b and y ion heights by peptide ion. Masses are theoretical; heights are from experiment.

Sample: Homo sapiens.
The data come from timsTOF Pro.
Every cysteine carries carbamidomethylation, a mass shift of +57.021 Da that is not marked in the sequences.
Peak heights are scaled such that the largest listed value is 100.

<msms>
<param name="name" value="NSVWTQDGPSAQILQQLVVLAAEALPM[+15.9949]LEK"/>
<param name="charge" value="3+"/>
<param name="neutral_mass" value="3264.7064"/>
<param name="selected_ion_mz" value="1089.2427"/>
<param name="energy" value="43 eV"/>
<masses>301.151 389.239 487.230 588.278 601.328 633.328 700.397 746.412 817.449 831.363 888.385 946.491 985.437 1017.529 1072.469 1088.566 1143.506 1201.650 1300.718 1384.649 1399.786 1625.792</masses>
<heights>49 15 43 55 56 100 17 42 36 42 23 58 11 44 40 44 42 40 47 42 40 19</heights>
<assignment>"b3" "y3" "b4" "b5" "y11^2+" "y5" "y13^2+" "y6" "y7" "b7" "b8" "y8" "b9" "y9" "b10" "y10" "b11" "y11" "y12" "b13" "y13" "b15"</assignment>
</msms>

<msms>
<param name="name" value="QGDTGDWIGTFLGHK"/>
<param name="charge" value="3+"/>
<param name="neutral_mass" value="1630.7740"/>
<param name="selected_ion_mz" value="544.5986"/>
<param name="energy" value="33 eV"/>
<masses>301.114 341.193 454.277 574.210 601.346 702.393 743.341 759.415 760.290 872.499</masses>
<heights>69 73 75 24 47 35 70 41 39 100</heights>
<assignment>"b3" "y3" "y4" "b6" "y5" "y6" "b14^2+" "y7" "b7" "y8"</assignment>
</msms>

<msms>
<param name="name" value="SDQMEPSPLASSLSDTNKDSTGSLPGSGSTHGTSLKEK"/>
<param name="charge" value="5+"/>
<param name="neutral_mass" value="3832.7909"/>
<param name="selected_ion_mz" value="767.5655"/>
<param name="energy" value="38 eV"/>
<masses>450.251 591.208 644.828 688.261 693.355 762.436 872.447 899.495 915.963 973.477 985.430 1168.513 1288.649</masses>
<heights>100 57 52 43 72 17 35 7 62 48 52 78 62</heights>
<assignment>"y8^2+" "b5" "y13^2+" "b6" "y14^2+" "y7" "y18^2+" "y8" "y19^2+" "y20^2+" "b9" "b23^2+" "y13"</assignment>
</msms>

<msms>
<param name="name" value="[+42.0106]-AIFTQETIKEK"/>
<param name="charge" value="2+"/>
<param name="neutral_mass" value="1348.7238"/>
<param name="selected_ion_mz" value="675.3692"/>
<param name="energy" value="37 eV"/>
<masses>227.139 276.155 404.250 603.314 833.404 946.488 1074.583 1123.599</masses>
<heights>59 100 51 57 51 45 66 31</heights>
<assignment>"b2" "y2" "y3" "b5" "b7" "b8" "b9" "y9"</assignment>
</msms>

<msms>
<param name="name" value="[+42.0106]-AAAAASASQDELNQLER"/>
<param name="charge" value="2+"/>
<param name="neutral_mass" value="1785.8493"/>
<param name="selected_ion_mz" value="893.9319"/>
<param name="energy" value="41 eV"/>
<masses>256.129 304.162 327.166 398.203 417.246 485.235 545.304 556.273 643.305 659.347 772.431 886.390 901.474 1015.433 1016.501 1144.559 1231.591 1302.628 1389.661 1460.698</masses>
<heights>55 17 100 67 54 48 40 58 56 50 33 33 45 23 56 36 10 37 34 23</heights>
<assignment>"b3" "y2" "b4" "b5" "y3" "b6" "y4" "b7" "b8" "y5" "y6" "b10" "y7" "b11" "y8" "y9" "y10" "y11" "y12" "y13"</assignment>
</msms>

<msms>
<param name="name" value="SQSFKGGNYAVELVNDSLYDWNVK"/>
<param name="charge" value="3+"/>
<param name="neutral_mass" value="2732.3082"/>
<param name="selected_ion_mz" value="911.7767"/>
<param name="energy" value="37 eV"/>
<masses>520.743 570.272 634.799 635.315 691.341 806.379 824.394 898.926 955.468 1139.537 1352.648</masses>
<heights>100 26 12 40 41 41 37 44 35 48 22</heights>
<assignment>"b10^2+" "y9^2+" "b12^2+" "b6" "b13^2+" "b8" "y6" "b17^2+" "b18^2+" "y9" "y11"</assignment>
</msms>

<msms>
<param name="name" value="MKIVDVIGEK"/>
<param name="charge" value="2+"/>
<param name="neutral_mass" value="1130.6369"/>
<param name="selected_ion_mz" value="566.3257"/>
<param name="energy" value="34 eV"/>
<masses>260.143 333.177 373.227 446.261 545.329 660.356 686.391 759.425 799.475 856.496 872.509 1000.604</masses>
<heights>57 100 75 54 62 69 7 89 59 31 89 45</heights>
<assignment>"b2" "y3" "b3" "y4" "y5" "y6" "b6" "y7" "b7" "b8" "y8" "y9"</assignment>
</msms>